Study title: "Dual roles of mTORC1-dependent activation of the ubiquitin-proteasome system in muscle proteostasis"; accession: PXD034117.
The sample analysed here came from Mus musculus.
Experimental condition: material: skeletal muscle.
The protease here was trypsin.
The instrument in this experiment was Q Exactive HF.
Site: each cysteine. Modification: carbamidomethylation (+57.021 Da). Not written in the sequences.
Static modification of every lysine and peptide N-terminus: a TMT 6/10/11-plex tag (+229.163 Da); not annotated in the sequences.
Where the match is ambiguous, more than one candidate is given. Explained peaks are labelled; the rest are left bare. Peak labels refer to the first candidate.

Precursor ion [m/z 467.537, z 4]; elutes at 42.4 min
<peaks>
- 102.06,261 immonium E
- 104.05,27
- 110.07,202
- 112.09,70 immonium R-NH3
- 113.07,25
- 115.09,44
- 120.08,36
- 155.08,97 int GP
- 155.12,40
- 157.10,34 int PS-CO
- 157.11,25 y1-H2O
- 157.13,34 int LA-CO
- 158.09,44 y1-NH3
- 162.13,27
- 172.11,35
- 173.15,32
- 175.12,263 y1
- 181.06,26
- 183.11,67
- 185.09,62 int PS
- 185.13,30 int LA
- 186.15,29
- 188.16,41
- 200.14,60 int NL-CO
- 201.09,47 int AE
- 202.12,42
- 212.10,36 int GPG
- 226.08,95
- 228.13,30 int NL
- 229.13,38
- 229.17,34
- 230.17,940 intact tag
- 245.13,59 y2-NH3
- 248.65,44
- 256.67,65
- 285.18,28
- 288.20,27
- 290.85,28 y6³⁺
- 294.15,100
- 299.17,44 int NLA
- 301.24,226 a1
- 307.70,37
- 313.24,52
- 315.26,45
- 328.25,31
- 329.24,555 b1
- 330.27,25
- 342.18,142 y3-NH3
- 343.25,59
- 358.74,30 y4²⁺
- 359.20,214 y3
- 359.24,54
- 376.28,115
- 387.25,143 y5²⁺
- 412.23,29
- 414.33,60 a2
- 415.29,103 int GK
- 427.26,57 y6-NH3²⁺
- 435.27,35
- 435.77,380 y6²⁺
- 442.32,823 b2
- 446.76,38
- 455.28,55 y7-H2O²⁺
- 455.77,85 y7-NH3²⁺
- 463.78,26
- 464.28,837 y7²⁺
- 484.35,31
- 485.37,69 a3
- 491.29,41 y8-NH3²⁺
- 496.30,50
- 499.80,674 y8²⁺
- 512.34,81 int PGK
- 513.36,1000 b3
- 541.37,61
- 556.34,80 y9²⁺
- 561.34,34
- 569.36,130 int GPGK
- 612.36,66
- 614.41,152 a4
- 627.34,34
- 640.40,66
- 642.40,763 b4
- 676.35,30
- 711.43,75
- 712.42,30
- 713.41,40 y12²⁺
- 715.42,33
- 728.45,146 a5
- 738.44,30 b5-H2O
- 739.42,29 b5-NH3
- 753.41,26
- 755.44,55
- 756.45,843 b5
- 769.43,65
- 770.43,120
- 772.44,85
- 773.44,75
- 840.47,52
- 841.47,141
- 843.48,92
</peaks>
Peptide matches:
* VLAENLAGPGKPSR (0.99)
Formula: C77[13C]8H145N21[15N]2O23; Calculated monoisotopic mass: 1866.1093 Da; Cleavages seen: 12 of 13; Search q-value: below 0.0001; Measured neutral mass: 1866.119 Da; Order not fixed by the main ion series: P12-S13
Likely co-fragmented peptide: IM(ox)GEVMHALR (3+, m/z 467.92): y2 288.20, y3 359.24, y4 496.30, y5 627.34, b4 676.35